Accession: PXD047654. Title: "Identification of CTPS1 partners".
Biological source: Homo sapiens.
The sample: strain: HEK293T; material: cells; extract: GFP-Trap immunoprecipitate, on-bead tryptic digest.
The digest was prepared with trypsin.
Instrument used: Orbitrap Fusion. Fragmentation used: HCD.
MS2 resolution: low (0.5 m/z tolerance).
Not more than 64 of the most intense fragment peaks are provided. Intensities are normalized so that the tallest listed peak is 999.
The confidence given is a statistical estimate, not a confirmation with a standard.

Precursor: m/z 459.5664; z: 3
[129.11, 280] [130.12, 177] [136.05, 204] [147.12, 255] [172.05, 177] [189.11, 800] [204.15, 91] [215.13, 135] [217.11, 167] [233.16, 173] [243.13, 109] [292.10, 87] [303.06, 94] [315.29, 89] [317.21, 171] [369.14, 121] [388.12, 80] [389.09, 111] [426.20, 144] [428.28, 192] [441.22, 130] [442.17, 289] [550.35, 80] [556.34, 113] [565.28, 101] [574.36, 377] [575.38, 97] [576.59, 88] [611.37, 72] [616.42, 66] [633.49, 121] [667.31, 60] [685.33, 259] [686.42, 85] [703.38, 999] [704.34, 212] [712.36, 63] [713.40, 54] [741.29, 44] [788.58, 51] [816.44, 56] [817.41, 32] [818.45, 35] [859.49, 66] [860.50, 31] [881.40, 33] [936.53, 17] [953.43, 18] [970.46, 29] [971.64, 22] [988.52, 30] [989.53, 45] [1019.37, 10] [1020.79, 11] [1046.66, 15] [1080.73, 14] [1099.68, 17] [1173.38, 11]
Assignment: KQNNMKDEEIK
P(correct): 0.99
PTMs: none; Elemental formula: C56H97N17O21S; Mass error: +0.6 ppm; Share of listed intensity explained: 18%; Protein's organism: Homo sapiens; Precursor neutral mass: 1375.677 Da; Residues whose order the peaks leave open: K1-K6, E9-I10
Ions assigned: 147.12 is y1; 389.09 is y3; 633.49 is y5; 317.21 is y5++; 859.49 is b7; 989.53 is y8-NH3; 970.46 is b8-H2O; 550.35 is b9-H2O++; 129.11 is b2++ or y1-H2O; 243.13 is b4++ or y2-NH3; 860.50 is b7 M+1; 971.64 is b8-H2O M+1